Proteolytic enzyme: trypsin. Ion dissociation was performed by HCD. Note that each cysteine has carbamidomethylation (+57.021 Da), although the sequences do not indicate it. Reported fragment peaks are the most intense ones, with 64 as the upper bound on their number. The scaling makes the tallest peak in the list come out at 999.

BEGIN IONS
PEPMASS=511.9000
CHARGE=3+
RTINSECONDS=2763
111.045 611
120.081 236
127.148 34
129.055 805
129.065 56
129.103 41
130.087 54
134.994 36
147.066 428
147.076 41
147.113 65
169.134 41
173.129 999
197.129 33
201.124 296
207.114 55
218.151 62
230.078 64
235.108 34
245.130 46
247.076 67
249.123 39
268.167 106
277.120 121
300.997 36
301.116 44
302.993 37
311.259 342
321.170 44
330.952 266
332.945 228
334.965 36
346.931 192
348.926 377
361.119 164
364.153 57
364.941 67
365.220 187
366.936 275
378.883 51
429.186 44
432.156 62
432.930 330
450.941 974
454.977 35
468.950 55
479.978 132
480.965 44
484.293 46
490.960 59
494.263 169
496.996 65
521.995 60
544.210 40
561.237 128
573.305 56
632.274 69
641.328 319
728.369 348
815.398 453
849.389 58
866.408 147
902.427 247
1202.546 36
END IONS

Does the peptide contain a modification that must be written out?
No, none.

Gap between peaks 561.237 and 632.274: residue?
Here the gap is 71.037, a match for alanine (A) with its residue mass of 71.037.

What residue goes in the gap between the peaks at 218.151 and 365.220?
With a residue mass of 147.068, phenylalanine (F) matches the gap of 147.069.

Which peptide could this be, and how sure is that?
SLMDNASSSFEFAK
Confidence: 90%
Close rivals: nothing close

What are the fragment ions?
{"147.113": "y1", "218.151": "y2", "365.220": "y3", "494.263": "y4", "641.328": "y5", "321.170": "y5++", "728.369": "y6", "815.398": "y7", "902.427": "y8", "1202.546": "y11", "201.124": "b2", "561.237": "b5", "632.274": "b6", "129.103": "y1-H2O", "130.087": "y1-NH3", "429.186": "b4-H2O", "544.210": "b5-NH3", "173.129": "a2", "301.116": "internal DNA", "361.119": "internal MDN", "364.153": "internal SFE", "432.156": "internal MDNA", "120.081": "imm F"}

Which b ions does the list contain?
b2, b5 and b6.